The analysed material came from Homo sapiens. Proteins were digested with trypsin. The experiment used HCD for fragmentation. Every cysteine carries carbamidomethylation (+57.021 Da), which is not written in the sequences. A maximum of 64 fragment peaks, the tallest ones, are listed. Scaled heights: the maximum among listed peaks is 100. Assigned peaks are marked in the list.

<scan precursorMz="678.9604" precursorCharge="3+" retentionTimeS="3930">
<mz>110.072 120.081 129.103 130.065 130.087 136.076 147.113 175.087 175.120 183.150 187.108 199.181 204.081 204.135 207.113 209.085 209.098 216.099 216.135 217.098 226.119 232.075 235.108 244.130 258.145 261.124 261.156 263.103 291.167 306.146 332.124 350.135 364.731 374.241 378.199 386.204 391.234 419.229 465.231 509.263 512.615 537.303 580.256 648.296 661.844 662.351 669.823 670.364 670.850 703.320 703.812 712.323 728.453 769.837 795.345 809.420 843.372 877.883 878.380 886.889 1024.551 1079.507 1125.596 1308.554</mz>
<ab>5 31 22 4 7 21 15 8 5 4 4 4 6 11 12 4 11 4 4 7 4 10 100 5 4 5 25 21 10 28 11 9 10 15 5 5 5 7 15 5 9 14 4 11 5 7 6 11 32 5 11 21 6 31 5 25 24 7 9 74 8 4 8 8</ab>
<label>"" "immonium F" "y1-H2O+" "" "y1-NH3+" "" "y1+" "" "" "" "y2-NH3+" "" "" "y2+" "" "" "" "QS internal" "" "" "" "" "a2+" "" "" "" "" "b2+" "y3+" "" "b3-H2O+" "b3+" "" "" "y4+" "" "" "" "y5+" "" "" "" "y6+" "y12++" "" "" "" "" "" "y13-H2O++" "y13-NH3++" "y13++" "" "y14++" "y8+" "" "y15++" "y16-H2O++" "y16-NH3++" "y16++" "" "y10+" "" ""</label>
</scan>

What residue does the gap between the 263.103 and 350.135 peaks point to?
Subtraction gives 87.032, which matches the residue mass of serine (S) (87.032).

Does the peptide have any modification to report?
Negative.

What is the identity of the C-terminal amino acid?
Lysine (K)

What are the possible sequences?
DFSFDQSERQSQDSSSGK
ID confidence: almost certain